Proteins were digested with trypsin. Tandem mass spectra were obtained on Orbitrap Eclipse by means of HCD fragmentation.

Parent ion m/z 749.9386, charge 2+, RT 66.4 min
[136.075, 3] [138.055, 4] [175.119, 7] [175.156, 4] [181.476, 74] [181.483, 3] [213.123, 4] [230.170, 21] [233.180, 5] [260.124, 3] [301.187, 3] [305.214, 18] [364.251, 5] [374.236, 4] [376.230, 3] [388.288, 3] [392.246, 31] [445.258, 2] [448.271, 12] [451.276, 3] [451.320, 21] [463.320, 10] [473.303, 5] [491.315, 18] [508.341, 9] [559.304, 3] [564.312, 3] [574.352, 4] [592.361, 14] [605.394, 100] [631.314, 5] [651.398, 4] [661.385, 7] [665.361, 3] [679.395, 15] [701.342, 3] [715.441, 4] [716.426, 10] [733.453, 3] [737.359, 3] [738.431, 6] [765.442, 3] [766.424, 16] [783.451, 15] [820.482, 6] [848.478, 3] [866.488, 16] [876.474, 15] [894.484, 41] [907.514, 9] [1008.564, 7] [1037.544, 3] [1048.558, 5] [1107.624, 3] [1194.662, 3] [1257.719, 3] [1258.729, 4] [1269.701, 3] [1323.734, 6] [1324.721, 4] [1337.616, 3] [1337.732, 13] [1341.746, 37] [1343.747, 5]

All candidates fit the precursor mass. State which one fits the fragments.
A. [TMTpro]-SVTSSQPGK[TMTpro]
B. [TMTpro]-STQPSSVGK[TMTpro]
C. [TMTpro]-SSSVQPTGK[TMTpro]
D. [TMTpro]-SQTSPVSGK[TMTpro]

Answer: A

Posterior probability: 99%
Peak assignments: cleaved tag = 305.214, a1 = 364.251, b1 = 392.246, y6-H2O 2+ = 445.258, y1 = 451.320, a2 = 463.320, b2-H2O = 473.303, b2 = 491.315, y2 = 508.341, b3-H2O = 574.352, b3 = 592.361, y3 = 605.394, a4 = 651.398, b4-H2O = 661.385, b4 = 679.395, y4-H2O = 715.441, y4-NH3 = 716.426, y4 = 733.453, a5 = 738.431, b5 = 766.424, y5 = 820.482, a6 = 866.488, b6-H2O = 876.474, b6 = 894.484, y6 = 907.514, y7 = 1008.564, b8 = 1048.558, y8 = 1107.624